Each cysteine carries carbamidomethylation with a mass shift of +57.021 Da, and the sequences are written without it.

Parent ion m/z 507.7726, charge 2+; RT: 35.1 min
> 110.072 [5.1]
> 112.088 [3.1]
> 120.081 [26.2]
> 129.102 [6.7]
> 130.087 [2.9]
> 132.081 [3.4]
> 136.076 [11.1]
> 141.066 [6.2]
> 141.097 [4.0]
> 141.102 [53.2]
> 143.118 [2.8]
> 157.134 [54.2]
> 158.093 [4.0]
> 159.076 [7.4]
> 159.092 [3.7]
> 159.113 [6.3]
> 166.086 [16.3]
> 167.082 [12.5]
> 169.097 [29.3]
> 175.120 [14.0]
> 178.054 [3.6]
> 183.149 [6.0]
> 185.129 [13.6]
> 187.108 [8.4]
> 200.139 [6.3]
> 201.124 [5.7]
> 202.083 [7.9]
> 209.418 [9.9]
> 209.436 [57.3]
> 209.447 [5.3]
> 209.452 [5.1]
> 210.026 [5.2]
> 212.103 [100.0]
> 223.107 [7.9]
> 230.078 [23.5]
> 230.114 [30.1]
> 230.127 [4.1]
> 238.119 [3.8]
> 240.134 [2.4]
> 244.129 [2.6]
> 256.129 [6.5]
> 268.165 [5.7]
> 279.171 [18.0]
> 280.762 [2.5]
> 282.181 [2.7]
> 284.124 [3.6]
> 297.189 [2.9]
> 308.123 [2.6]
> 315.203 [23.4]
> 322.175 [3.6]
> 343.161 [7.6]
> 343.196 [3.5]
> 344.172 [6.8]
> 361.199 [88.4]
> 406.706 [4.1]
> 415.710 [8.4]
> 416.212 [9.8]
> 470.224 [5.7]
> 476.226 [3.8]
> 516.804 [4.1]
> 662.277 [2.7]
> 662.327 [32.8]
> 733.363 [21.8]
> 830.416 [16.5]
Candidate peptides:
* ALPASVDWR | 0.99
Matched intensity: 34%; Cleavages seen: 6 of 8; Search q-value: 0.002; Neutral mass: 1013.531 Da
Interpreted peaks:
m/z 361.20: y2
m/z 157.13: a2
m/z 662.33: y5
m/z 733.36: y6
m/z 830.42: y7
m/z 175.12: y1
m/z 185.13: b2
m/z 415.71: y7^2+
m/z 344.17: y2-NH3
m/z 256.13: internal PAS
m/z 470.22: internal PASVD
m/z 406.71: y7-H2O^2+
m/z 158.09: y1-NH3
m/z 476.23: y3
m/z 238.12: internal PAS-H2O
m/z 159.09: immonium W
m/z 112.09: immonium R-NH3
m/z 282.18: b3

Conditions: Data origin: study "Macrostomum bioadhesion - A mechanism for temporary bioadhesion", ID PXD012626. Species of origin: Macrostomum lignano. Conditions of this sample: strain: DV1. The enzyme used for digestion was trypsin. The mass spectrometer used was Q Exactive, with HCD as the fragmentation method.